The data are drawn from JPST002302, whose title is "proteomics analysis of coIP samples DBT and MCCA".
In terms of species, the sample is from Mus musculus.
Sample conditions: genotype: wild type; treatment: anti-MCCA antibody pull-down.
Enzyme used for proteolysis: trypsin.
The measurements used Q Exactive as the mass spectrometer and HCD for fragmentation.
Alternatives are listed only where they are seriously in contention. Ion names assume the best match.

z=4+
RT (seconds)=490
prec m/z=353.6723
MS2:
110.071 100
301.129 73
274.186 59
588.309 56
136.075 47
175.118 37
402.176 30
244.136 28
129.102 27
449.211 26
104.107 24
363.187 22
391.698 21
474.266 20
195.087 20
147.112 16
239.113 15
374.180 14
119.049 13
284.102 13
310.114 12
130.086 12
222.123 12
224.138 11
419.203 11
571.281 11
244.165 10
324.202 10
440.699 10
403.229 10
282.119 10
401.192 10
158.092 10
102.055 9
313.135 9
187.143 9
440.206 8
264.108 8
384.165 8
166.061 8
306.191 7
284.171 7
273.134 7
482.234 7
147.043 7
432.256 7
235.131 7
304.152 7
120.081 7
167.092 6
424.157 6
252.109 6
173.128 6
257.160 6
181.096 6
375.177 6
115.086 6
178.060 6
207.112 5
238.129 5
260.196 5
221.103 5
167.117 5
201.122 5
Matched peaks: y1 = 175.118; y2 = 274.186; y3 = 403.229; y4 = 474.266; y5 = 588.309; y6++ = 363.187; y7++ = 391.698; y8++ = 449.211; b2 = 301.129; b3 = 402.176; y1-NH3 = 158.092; y2-NH3 = 257.160; y5-NH3 = 571.281; y8-H2O++ = 440.206; y8-NH3++ = 440.699; b3-H2O = 384.165; a2 = 273.134; a3 = 374.180; GH-CO internal = 167.092; GH internal = 195.087; HT-H2O internal = 221.103; HT internal = 239.113; HN internal = 252.109; N(+0.98)GH internal = 310.114; N(+0.98)GHN internal = 424.157; Imm-E = 102.055; Imm-H = 110.071; Imm-Y = 136.075
Shortlist:
#1 YHTIN(+0.98)GHNAEVR (0.99)
Calculated mass: 1410.6640 Da; Mass error: -2.8 ppm; Explained intensity: 65%; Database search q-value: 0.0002; From protein: Heterogeneous nuclear ribonucleoproteins A2/B1 (Hnrnpa2b1, O88569); Residues: 174-185; Species: Mus musculus; Precursor neutral mass: 1410.660 Da